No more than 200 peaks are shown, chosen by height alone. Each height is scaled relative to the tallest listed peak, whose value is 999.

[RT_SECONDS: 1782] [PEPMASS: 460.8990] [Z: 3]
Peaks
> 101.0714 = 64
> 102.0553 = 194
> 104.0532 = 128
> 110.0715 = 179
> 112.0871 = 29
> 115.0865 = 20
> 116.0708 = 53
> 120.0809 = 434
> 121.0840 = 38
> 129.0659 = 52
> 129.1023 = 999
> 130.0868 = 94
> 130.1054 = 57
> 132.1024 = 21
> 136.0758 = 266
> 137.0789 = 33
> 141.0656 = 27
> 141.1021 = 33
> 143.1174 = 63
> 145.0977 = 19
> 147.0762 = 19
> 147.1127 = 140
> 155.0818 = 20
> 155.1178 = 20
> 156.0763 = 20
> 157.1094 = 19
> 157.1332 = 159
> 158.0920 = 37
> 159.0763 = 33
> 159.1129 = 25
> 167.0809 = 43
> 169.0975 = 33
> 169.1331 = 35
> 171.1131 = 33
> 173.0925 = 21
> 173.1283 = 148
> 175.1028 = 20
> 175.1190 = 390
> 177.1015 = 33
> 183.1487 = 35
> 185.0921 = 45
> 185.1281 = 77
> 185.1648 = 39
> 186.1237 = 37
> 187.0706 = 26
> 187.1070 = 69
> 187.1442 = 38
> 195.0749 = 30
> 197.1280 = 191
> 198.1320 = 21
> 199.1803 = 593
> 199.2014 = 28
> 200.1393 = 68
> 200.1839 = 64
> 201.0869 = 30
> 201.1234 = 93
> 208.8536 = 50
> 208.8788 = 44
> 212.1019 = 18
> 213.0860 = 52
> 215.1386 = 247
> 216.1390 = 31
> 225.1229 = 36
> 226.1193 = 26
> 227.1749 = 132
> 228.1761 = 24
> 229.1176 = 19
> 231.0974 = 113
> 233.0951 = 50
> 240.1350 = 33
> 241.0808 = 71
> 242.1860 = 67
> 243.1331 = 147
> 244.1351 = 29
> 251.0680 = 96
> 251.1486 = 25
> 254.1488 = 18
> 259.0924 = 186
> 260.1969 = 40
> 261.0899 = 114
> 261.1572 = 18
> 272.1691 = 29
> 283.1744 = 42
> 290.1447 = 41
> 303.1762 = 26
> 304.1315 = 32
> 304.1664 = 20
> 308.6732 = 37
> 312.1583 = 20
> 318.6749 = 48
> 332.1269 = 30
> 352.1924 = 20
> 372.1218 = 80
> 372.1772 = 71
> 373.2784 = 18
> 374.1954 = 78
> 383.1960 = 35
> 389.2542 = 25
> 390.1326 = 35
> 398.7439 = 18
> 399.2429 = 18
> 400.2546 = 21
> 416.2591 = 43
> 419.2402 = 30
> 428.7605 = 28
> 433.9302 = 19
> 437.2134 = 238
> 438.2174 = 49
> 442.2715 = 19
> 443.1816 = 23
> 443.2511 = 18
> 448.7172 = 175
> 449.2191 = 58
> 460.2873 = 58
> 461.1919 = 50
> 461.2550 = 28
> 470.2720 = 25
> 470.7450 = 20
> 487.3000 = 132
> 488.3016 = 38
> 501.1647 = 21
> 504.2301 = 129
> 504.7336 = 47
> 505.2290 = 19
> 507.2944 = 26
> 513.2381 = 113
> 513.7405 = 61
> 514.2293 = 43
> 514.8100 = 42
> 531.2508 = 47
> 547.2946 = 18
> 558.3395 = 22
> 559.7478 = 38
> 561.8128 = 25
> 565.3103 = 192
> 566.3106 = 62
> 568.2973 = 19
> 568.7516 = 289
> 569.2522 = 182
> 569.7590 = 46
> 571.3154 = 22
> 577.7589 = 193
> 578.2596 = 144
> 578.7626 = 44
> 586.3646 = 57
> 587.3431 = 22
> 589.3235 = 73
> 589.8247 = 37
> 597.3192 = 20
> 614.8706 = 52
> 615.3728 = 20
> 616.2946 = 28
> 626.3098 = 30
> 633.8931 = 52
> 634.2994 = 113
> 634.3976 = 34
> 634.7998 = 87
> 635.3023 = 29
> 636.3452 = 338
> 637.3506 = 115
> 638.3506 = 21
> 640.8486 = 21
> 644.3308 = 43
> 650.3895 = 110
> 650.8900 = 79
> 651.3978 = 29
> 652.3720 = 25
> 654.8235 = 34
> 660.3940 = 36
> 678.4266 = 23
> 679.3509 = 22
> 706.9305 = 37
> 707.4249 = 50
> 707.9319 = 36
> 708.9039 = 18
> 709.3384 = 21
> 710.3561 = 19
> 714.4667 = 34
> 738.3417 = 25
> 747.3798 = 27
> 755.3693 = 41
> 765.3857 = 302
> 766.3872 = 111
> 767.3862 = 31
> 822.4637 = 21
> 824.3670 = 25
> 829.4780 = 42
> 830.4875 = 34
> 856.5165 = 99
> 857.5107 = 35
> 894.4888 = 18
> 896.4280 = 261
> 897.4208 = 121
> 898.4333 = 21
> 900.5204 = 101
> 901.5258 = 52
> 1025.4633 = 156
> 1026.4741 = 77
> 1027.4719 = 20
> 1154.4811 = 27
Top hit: LLEEMEAKFDR 99%
Share of listed intensity explained: 52%
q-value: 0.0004
Precursor neutral mass: 1379.675 Da
Stretches of unproven order: none
Ion assignments:
* 199.1803 = a2
* 120.0809 = immonium F
* 175.1190 = y1
* 636.3452 = y5
* 765.3857 = y6
* 568.7516 = y9-H2O++
* 896.4280 = y7
* 215.1386 = int(LE-CO)
* 437.2134 = y3
* 102.0553 = immonium E
* 577.7589 = y9++
* 565.3103 = y4
* 259.0924 = int(EE)
* 569.2522 = y9-H2O++ iso1
* 448.7172 = y7++
* 1025.4633 = y8
* 243.1331 = int(LE)
* 578.2596 = y9++ iso1
* 227.1749 = b2
* 504.2301 = y8-H2O++
* 104.0532 = immonium M
* 637.3506 = y5 iso1
* 261.0899 = int(EM)
* 513.2381 = y8++
* 231.0974 = int(EE-CO)
* 634.2994 = y10++
* 766.3872 = y6 iso1
* 634.7998 = y10++ iso1
* 372.1218 = int(EEM-H2O)
* 374.1954 = y6-H2O++
* 1026.4741 = y8 iso1
* 241.0808 = int(EE-H2O)
* 372.1772 = int(LEE)
* 200.1393 = int(AK)
* 200.1839 = a2 iso1
* 566.3106 = y4 iso1
* 513.7405 = y8++ iso1
* 449.2191 = y7++ iso1
* 233.0951 = int(EM-CO)
* 438.2174 = y3 iso1
* 318.6749 = y5++
* 504.7336 = y8-H2O++ iso1
* 569.7590 = y9-H2O++ iso2
* 578.7626 = y9++ iso2
* 290.1447 = y2
* 121.0840 = immonium F iso1
* 158.0920 = y1-NH3
* 225.1229 = int(LE-H2O)
* 390.1326 = int(EEM)
* 383.1960 = y6++
* 767.3862 = y6 iso2
* 332.1269 = int(MEA)
* 201.0869 = int(EA)
* 112.0871 = immonium R-NH3
* 635.3023 = y10++ iso2
* 244.1351 = int(LE) iso1
* 616.2946 = b5
* 747.3798 = y6-H2O
* 228.1761 = b2 iso1
* 173.0925 = int(EA-CO)
* 638.3506 = y5 iso2
* 1027.4719 = y8 iso2
* 157.1094 = y1-H2O
* 547.2946 = y4-H2O

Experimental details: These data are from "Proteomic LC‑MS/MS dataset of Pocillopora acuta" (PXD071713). The sample was sourced from Pocillopora acuta. Sample conditions: material: whole larvae (pool of 10); time: planula larva. The protein sample was treated with trypsin for digestion. For these measurements the instrument was Q Exactive HF and fragmentation was done by HCD.